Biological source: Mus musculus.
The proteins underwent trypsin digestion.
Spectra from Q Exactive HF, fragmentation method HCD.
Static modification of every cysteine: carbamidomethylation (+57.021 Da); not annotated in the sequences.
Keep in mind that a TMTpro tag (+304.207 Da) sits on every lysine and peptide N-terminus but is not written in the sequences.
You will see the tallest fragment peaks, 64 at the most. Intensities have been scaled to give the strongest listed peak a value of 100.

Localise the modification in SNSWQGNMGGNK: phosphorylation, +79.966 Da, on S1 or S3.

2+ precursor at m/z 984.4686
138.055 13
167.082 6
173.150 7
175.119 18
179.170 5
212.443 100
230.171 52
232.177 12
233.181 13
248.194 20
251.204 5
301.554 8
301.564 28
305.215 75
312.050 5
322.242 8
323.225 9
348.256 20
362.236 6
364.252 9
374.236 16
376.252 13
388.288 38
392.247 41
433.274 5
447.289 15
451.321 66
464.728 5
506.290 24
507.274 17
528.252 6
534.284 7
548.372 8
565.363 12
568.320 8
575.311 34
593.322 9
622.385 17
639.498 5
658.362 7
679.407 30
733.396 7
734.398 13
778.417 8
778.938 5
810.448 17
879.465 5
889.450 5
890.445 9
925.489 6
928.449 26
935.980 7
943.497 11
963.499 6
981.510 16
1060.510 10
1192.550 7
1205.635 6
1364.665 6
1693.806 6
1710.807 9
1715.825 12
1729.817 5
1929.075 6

The residue carrying it is S3: SNS(+79.97)WQGNMGGNK. b1 at 392.247 and b2 at 506.290 will fit S3 but will not fit S1.

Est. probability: 0.99
Peak identities: 451.32 (y1), 565.36 (y2), 622.39 (y3), 679.41 (y4), 810.45 (y5), 981.51 (y7), 392.25 (b1), 506.29 (b2), 1364.67 (y10-H3PO4), 575.31 (b3-H3PO4), 889.45 (b5-H3PO4), 1060.51 (b7-H3PO4), 364.25 (a1), 305.22 (intact tag)